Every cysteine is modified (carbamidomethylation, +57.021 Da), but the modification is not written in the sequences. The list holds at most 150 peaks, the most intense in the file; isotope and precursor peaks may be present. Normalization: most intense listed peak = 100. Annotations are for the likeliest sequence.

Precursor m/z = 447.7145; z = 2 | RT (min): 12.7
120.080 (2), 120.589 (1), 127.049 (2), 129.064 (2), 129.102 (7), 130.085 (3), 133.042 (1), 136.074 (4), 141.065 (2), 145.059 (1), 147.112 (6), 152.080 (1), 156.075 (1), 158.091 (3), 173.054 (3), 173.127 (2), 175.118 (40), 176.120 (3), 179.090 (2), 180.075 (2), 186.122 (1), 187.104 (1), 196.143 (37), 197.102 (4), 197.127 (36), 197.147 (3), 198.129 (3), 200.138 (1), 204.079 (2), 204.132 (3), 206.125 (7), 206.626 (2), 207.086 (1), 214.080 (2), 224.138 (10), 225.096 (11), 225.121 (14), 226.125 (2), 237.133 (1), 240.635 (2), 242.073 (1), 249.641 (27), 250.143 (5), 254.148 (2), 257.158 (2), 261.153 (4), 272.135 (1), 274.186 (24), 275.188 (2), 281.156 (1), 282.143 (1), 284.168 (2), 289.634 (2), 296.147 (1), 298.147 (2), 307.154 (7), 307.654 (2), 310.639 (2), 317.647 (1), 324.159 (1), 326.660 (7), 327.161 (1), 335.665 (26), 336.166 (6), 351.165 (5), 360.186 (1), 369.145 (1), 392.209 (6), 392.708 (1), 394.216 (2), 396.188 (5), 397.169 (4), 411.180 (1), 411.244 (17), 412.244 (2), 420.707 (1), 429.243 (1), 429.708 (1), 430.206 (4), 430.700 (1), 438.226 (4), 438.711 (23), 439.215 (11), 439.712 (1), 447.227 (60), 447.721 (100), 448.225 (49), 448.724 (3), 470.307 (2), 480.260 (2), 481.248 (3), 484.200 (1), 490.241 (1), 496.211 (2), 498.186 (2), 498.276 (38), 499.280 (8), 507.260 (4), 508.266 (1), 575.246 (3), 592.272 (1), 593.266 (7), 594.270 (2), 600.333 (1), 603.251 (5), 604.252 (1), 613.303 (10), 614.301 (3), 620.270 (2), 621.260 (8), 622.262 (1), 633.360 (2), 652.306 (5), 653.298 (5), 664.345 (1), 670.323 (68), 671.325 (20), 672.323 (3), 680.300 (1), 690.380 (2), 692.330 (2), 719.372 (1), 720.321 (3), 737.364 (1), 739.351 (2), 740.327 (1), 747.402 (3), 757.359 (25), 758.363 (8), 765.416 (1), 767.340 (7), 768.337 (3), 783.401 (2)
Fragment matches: y1 at 175.118, y4 at 507.260, y5 at 670.323, y5^2+ at 335.665, y6 at 757.359, b2 at 225.096, y1-NH3 at 158.091, y2-NH3 at 272.135, y4-NH3 at 490.241, y5-NH3 at 653.298, y6-H2O at 739.351, y6-NH3 at 740.327, b2-H2O at 207.086, a2 at 197.102, precursor-H2O^2+ at 438.711, int(YFAN) at 496.211, F immonium at 120.080, Y immonium at 136.074, y1 M+1 at 176.120, y5^2+ M+1 at 336.166, precursor-H2O^2+ M+1 at 439.215, y4 M+1 at 508.266, y5 M+1 at 671.325, y5 M+2 at 672.323, y6 M+1 at 758.363
ID: HSYFANR [80%]
Observed mass: 893.414 Da

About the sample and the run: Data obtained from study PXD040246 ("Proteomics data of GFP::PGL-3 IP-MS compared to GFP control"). The sample analysed here came from Caenorhabditis elegans. The sample: material: embryos; treatment: heat stress (26 °C); extract: GFP-Trap immunoprecipitation. Digestion protease: trypsin. These are HCD spectra acquired on Orbitrap Exploris 480.